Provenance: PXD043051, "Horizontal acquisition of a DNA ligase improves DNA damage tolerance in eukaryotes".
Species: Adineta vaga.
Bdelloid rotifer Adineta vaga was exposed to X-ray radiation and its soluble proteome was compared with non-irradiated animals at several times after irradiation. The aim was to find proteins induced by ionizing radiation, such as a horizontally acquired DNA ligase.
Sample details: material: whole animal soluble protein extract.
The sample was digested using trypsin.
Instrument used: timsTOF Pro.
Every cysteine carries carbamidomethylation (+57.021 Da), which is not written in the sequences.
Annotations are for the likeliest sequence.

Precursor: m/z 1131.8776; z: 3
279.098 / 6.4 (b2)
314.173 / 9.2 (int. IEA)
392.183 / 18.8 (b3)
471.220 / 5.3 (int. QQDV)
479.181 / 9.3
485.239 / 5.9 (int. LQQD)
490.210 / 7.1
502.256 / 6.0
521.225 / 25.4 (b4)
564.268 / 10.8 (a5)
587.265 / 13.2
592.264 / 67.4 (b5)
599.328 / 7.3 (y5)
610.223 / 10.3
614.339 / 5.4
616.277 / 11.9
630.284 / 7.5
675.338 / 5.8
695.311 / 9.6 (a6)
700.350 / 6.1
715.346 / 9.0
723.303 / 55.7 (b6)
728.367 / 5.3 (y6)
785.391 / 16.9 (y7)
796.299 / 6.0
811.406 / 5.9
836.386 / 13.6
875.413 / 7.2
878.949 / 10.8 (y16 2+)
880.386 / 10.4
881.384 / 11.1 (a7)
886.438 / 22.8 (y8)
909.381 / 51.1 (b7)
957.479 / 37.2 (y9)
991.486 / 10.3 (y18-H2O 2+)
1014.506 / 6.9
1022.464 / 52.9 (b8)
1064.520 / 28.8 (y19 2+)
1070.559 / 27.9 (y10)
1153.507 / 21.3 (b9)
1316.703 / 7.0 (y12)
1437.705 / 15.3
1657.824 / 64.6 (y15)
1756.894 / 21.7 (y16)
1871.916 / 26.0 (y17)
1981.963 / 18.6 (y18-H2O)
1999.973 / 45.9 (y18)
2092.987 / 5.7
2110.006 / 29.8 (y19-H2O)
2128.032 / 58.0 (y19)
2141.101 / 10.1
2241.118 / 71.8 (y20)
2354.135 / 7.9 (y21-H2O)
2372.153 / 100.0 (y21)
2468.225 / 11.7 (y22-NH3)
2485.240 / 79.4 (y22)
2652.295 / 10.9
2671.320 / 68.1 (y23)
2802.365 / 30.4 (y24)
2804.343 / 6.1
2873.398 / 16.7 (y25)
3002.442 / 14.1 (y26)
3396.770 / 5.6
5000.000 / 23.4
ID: DYIEAMWLMLQQDVPEDFVIATGETHSVR
How sure: very strong
Modified residues: none
Error: +1.5 ppm
Backbone bonds with an ion: 20 of 28
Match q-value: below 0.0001
Residues the ladder does not order: D1-Y2, P15-D17, F18-V19, T25-R29